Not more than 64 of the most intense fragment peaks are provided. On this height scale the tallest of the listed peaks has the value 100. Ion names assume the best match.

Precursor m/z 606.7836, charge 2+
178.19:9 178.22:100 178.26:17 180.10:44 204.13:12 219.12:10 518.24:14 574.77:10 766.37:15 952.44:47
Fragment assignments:
204.13: y2 +GK
766.37: y7
952.44: y9 +GE
518.24: b5
Rank 1: LM(ox)GEANDYVGK - 0.90
PTMs: oxidation on M2 | Chemical formula: C51H81N13O19S | Calculated monoisotopic mass: 1211.5492 Da | Error: +2.8 ppm | Matched intensity: 32% | Backbone bonds with an ion: 4 of 10 | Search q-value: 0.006 | Neutral mass: 1211.553 Da | Residues whose order the peaks leave open: L1-M2, G3-E4, N6-V9, G10-K11

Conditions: The biological source of the sample is Pyropia haitanensis. The study asks how the intertidal red alga Neoporphyra haitanensis responds at the protein level to desiccation and rehydration cycling. Thalli were air-dried to set relative water contents and then rehydrated. These runs compare fully hydrated thalli with thalli dried to 5% relative water content, using label-free proteomics. Sample details: material: thalli; treatment: desiccation to 5% relative water content. Proteins were proteolysed with trypsin. Spectra from Orbitrap Fusion Lumos, fragmentation method HCD.